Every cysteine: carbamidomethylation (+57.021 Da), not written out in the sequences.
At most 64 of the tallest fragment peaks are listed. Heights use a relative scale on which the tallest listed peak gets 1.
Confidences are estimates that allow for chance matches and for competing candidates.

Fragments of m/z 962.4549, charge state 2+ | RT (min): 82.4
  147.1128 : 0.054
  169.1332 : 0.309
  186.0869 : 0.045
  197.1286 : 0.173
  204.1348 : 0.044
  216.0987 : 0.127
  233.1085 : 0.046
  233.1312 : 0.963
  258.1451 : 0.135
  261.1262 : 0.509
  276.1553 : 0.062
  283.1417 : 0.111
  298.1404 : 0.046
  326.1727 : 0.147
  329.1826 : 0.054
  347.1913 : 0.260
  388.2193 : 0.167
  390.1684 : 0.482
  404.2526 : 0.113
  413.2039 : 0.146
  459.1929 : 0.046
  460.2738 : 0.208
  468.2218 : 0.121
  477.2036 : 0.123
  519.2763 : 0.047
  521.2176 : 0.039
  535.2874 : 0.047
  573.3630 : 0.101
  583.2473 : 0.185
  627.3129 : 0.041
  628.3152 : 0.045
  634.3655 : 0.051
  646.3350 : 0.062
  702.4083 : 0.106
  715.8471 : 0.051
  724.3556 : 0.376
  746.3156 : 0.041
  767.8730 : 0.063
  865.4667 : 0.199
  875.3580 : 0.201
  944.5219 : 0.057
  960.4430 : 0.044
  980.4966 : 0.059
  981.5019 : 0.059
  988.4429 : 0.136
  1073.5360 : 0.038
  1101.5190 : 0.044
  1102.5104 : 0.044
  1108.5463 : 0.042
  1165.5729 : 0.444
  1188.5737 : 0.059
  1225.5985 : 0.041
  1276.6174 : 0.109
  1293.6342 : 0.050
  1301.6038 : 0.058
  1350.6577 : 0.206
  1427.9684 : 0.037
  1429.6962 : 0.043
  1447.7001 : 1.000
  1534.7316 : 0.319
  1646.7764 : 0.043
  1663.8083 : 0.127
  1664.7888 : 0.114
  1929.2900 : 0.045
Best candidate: M[Oxidation]IESPGQGQDYELLAEK (0.99)
Modified residues: oxidation on M1 | Formula: C82H130N20O31S | Theoretical neutral mass: 1922.8932 Da | Error: +1.1 ppm | Bond coverage: 15 of 16 | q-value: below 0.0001 | Observed mass: 1922.895 Da
Identified fragments:
y1	147.1128
int GQ	186.0869
b2-64	197.1286
a2	233.1312
y2-18	258.1451
b2	261.1262
y2	276.1553
int PGQ	283.1417
b3-64	326.1727
y3-18	329.1826
y3	347.1913
b3	390.1684
b4-64	413.2039
b4-18	459.1929
y4	460.2738
int PGQGQ	468.2218
b4	477.2036
y5	573.3630
int PGQGQD	583.2473
y6	702.4083
y13-17^2	715.8471
y13^2	724.3556
y14^2	767.8730
y7	865.4667
y8	980.4966
y8 13C	981.5019
y9	1108.5463
y10	1165.5729
y11-17	1276.6174
y11	1293.6342
y12	1350.6577
y13-18	1429.6962
y13	1447.7001
y14	1534.7316
y15-17	1646.7764
y15	1663.8083

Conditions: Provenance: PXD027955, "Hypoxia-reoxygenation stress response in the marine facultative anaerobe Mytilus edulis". Organism of origin: Mytilus edulis. Conditions of this sample: material: digestive gland mitochondria; extract: phosphoprotein enrichment; treatment: hypoxia-reoxygenation (10 min anoxia, 15 min reoxygenation). Peptides were produced with trypsin as the protease. MS/MS acquired on Q Exactive.